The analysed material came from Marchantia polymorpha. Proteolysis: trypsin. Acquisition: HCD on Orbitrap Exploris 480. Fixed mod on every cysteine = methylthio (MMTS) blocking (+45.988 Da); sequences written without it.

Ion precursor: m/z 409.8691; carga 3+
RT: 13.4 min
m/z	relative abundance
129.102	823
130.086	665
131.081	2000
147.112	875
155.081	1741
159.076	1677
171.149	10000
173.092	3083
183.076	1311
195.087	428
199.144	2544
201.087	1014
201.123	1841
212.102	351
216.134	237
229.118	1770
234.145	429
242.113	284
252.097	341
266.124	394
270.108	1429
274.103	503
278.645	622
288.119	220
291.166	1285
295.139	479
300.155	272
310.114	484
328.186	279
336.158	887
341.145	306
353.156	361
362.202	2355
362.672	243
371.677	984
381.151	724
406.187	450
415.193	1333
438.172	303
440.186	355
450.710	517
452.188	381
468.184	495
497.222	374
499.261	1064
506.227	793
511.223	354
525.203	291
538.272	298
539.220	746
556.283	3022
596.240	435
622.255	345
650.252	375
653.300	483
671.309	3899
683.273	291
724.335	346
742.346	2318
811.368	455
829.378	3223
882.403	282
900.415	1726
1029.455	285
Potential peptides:
- VVEASAN(deam)GHAGSK: 99%
Modifications: deamidation on N7
Monoisotopic mass: 1226.5891 Da
Cleavages seen: 11 of 12
Protein match: Uncharacterized protein (AXG93_399s1250, A0A176WL04)
Protein's organism: Marchantia polymorpha
Peaks accounted for: 129.102 y1-H2O; 130.086 y1-NH3; 131.081 internal AS-CO; 147.112 y1; 159.076 internal AS; 171.149 a2; 173.092 y4-NH3²⁺; 183.076 internal EA-H2O; 195.087 internal GH; 199.144 b2; 201.087 internal EA; 201.123 internal VE-CO; 216.134 y2-H2O; 229.118 internal VE; 234.145 y2; 266.124 internal GHA; 270.108 internal EAS-H2O; 274.103 internal SAN(deam); 278.645 y6²⁺; 288.119 internal EAS; 291.166 y3; 300.155 internal VEA; 310.114 internal N(deam)GH; 328.186 b3; 336.158 y7²⁺; 353.156 internal HAGS; 362.202 y4; 362.672 y8-H2O²⁺; 371.677 y8²⁺; 381.151 internal AN(deam)GH; 406.187 y9-H2O²⁺; 415.193 y9²⁺; 450.710 y10²⁺; 499.261 y5; 506.227 y11-H2O²⁺; 538.272 y6-H2O; 556.283 y6; 653.300 y7-H2O; 671.309 y7; 724.335 y8-H2O; 742.346 y8; 811.368 y9-H2O; 829.378 y9; 882.403 y10-H2O; 900.415 y10; 1029.455 y11